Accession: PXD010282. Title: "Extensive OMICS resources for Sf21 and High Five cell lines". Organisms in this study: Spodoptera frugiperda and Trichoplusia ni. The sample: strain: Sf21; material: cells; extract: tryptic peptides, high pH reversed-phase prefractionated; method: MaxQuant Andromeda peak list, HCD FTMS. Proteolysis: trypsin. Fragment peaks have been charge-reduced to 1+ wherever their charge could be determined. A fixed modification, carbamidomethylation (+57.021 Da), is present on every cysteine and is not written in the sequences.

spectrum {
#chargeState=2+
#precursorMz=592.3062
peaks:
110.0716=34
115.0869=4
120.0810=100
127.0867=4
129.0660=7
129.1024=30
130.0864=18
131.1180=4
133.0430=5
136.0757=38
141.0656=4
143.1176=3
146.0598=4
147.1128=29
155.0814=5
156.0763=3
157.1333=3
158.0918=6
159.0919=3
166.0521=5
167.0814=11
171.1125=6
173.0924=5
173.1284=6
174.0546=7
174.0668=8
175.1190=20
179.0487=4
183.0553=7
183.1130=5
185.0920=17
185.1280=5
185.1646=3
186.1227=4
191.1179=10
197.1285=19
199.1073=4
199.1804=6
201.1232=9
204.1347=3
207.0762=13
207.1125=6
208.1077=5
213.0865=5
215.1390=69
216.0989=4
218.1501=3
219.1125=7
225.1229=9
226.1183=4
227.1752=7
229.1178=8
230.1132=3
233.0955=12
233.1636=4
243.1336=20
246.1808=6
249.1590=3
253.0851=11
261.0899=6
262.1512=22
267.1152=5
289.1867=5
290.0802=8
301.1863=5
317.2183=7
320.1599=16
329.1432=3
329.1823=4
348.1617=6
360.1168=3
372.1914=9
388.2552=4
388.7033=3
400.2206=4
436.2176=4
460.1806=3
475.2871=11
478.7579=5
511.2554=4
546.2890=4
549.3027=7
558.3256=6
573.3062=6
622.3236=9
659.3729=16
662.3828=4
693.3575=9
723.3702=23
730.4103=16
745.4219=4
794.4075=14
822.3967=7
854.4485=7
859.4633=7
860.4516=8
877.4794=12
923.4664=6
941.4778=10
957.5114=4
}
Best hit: ELFATM(ox)SAAVK 99%
Mods: oxidation on M6
Calculated monoisotopic mass: 1182.5955 Da
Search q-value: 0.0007
Neutral mass: 1182.598 Da
Order not shown by the fragments: E1-L2
Peaks accounted for: 120.0810 = immonium F | 129.1024 = y1-H2O | 130.0864 = y1-NH3 | 147.1128 = y1 | 215.1390 = a2 | 225.1229 = b2-H2O | 230.1132 = int SAA | 243.1336 = b2 | 246.1808 = y2 | 317.2183 = y3 | 320.1599 = int FAT | 329.1823 = int SAAV | 372.1914 = b3-H2O | 388.2552 = y4 | 388.7033 = y8-H2O++ | 475.2871 = y5 | 558.3256 = y6-CH4SO | 622.3236 = y6 | 659.3729 = y7-CH4SO | 723.3702 = y7 | 730.4103 = y8-CH4SO | 794.4075 = y8 | 877.4794 = y9-CH4SO | 923.4664 = y9-H2O | 941.4778 = y9